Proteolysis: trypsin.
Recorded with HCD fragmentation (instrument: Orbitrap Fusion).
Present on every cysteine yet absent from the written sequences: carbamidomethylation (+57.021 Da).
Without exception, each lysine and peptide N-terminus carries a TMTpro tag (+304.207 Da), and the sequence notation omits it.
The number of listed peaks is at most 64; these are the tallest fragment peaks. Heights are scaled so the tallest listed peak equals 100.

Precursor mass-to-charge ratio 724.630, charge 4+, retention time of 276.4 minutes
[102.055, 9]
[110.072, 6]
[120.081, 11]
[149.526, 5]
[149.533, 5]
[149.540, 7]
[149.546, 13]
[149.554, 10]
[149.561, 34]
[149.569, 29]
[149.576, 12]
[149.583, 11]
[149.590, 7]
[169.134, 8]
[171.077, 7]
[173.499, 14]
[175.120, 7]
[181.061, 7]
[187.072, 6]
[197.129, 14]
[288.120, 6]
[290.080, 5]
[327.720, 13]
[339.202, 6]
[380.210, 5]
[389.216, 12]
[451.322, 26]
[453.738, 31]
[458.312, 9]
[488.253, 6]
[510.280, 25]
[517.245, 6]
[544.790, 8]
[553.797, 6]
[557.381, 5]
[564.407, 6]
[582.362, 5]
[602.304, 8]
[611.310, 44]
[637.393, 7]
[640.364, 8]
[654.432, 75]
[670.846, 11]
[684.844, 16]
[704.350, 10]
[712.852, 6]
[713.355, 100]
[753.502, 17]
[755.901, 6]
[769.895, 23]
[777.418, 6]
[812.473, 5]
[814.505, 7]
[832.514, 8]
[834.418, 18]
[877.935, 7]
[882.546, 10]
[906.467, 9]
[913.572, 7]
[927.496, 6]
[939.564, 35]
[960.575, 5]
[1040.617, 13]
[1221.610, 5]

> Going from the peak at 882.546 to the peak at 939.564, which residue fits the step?
Gap of 57.018 observed, consistent with residue mass 57.021 for glycine (G).

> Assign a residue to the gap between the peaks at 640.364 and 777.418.
The separation is 137.054, consistent with histidine (H) at residue mass 137.059.

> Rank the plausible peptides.
TFSHELSDFGLESTTGEVPVVAIR (99%)

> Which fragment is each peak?
| m/z | ion |
|---|---|
| 713.36 | b10++ |
| 654.43 | y6+ |
| 611.31 | b8++ |
| 939.56 | y9+ |
| 453.74 | b5++ |
| 510.28 | b6++ |
| 769.90 | b11++ |
| 834.42 | b12++ |
| 753.50 | y7+ |
| 684.84 | b9++ |
| 197.13 | int(VP) |
| 1040.62 | y10+ |
| 327.72 | y6++ |
| 389.22 | b4++ |
| 120.08 | F immonium |
| 882.55 | y8+ |
| 704.35 | b10-H2O++ |
| 102.06 | E immonium |
| 458.31 | y4+ |
| 906.47 | b5+ |
| 169.13 | int(VP-CO) |
| 544.79 | b7-H2O++ |
| 640.36 | b3+ |
| 602.30 | b8-H2O++ |
| 175.12 | y1+ |
| 877.94 | b13++ |
| 553.80 | b7++ |
| 187.07 | int(GE) |
| 288.12 | int(TGE) |
| 110.07 | H immonium |
| 777.42 | b4+ |
| 380.21 | b4-H2O++ |
| 557.38 | y5+ |
| 1221.61 | b8+ |